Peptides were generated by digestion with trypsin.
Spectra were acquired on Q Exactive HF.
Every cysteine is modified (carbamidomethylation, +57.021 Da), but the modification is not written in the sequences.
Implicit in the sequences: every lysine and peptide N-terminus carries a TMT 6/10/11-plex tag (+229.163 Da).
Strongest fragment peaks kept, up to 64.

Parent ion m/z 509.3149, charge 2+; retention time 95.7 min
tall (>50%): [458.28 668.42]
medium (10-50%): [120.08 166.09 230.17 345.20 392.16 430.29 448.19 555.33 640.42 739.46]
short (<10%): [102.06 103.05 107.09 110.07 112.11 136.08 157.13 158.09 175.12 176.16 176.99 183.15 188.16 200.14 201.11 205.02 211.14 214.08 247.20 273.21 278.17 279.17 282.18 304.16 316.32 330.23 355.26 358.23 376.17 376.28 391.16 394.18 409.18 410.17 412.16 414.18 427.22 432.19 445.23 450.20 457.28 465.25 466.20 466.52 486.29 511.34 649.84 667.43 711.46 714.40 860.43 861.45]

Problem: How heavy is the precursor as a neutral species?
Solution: Take the m/z, subtract 1.00728, multiply what remains by 2, and you get 1016.615 Da.

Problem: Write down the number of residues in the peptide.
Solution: Its length is 7 residues.

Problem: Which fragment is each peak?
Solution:
b2: 458.28
b4: 668.42
b1: 345.20
b3: 555.33
imm(F): 120.08
a4: 640.42
b5: 739.46
y1: 166.09
a2: 430.29
whole tag: 230.17
a5: 711.46
y2: 279.17
int LP: 211.14
int LP-CO: 183.15
int PLA: 282.18

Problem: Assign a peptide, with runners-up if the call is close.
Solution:
1) DLPLALF, near certain, 99%

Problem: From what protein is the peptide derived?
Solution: Ribokinase (Rbks, Q8R1Q9), residues 317 to 323.